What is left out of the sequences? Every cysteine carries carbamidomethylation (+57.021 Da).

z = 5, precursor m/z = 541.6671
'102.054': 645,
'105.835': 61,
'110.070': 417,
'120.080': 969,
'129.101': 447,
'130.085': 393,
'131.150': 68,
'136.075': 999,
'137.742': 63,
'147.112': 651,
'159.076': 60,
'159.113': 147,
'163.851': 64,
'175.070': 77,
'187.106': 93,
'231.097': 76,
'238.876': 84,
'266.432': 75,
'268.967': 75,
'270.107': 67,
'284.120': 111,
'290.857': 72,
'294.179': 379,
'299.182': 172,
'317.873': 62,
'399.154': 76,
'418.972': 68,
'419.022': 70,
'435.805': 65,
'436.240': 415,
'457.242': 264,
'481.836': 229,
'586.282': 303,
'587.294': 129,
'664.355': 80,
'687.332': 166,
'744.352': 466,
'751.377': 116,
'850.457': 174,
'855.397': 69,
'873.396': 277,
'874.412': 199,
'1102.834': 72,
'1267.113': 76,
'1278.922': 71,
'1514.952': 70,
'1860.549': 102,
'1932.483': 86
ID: AARHLDSVLSDHTRNSAEGTEYFK, near certain
Mods: none
From protein: WASH complex subunit 4 (WASHC4, Q2M389)
Location: 969-992
Protein's organism: Homo sapiens
Neutral mass: 2703.299 Da
Residues the ladder does not order: A1-R3, L5-D6, L9-A17
Peak identities: 102.054 = imm(E), 110.070 = imm(H), 120.080 = imm(F), 129.101 = y1-H2O, 130.085 = y1-NH3, 136.075 = imm(Y), 147.112 = y1, 159.076 = SA internal, 159.113 = SV-CO internal, 187.106 = SV internal, 231.097 = TE internal, 294.179 = y2, 299.182 = b3, 436.240 = b4, 457.242 = y3, 586.282 = y4, 664.355 = b6, 687.332 = y5, 744.352 = y6, 751.377 = b7, 850.457 = b8, 873.396 = y7

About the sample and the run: Organism(s): Homo sapiens. The protein sample was treated with trypsin for digestion. Spectra were acquired by HCD fragmentation.